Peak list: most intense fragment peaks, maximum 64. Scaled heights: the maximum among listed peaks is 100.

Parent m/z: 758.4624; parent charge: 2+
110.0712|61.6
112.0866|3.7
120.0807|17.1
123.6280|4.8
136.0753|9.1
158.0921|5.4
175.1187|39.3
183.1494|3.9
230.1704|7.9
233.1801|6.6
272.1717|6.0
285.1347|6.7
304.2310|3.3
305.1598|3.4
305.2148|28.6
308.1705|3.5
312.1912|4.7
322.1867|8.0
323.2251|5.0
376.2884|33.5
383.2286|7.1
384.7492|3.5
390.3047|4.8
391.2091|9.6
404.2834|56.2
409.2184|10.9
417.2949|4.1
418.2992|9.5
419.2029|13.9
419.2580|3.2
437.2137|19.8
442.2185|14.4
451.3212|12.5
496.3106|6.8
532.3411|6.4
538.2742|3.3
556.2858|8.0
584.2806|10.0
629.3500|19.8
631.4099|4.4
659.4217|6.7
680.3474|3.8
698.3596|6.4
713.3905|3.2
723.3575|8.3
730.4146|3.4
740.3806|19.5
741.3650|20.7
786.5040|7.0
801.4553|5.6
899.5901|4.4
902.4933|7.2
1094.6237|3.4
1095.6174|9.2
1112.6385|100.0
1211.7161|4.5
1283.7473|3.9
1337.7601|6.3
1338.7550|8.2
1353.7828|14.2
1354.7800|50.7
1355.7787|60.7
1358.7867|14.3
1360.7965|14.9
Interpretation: [+304.2071]-VPLTALLNQSR
How sure: 99%
Mods: a TMTpro tag on the N-terminus; Theoretical neutral mass: 1514.9105 Da; Mass error: -0.2 ppm; Intensity explained: 37%; Cleavages seen: 6 of 10; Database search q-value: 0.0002; Stretches of unproven order: P2-L3, L7-S10
Fragment ions:
| m/z | ion |
|---|---|
| 175.12 | y1 |
| 730.41 | y6 |
| 801.46 | y7 |
| 902.49 | y8 |
| 1112.64 | y10 |
| 404.28 | b1 |
| 786.50 | b5 |
| 899.59 | b6 |
| 158.09 | y1-17 |
| 713.39 | y6-17 |
| 1094.62 | y10-18 |
| 1095.62 | y10-17 |
| 376.29 | a1 |
| 312.19 | internal PLT |
| 383.23 | internal PLTA |
| 496.31 | internal PLTAL |
| 112.09 | imm. R-17 |
| 305.21 | cleaved tag |

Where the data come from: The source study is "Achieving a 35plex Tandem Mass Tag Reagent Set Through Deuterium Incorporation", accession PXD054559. Sample origin: Homo sapiens. Sample details: material: cells. Proteins were subjected to digestion with trypsin. Peptides were fragmented with HCD.